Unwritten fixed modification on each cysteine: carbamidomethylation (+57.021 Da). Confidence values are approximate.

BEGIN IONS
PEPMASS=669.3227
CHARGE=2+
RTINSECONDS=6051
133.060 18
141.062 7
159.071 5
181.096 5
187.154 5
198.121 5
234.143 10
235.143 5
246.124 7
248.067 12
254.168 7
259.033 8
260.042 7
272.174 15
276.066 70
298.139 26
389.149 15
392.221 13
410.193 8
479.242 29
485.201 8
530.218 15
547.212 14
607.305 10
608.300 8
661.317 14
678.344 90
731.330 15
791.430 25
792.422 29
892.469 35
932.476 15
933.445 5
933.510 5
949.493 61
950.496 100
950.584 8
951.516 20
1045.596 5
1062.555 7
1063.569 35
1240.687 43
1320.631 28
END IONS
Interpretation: DCLGTIAQSGTSK
Certainty: secure, 99%
Close rivals: n/a
Mods: only the fixed ones | Error: +1.2 ppm | Explained intensity: 49% | Bond coverage: 9 of 12 | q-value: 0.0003 | Observed mass: 1336.631 Da | Residues the ladder does not order: D1-C2, G10-T11, S12-K13
Assignments: {"y2": 234.14, "a2": 248.07, "b2": 276.07, "b3": 389.15, "y4": 392.22, "y5": 479.24, "b5": 547.21, "y6": 607.31, "y7-NH3": 661.32, "y7": 678.34, "b7": 731.33, "y8": 791.43, "y9": 892.47, "y10-NH3": 932.48, "y10": 949.49}

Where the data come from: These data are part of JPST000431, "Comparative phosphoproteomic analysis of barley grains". Conditions of this sample: organism: Hordeum vulgare; material: seed embryo; extract: phosphopeptide enrichment (HAMMOC). Protease: trypsin. Instrument = TripleTOF 5600.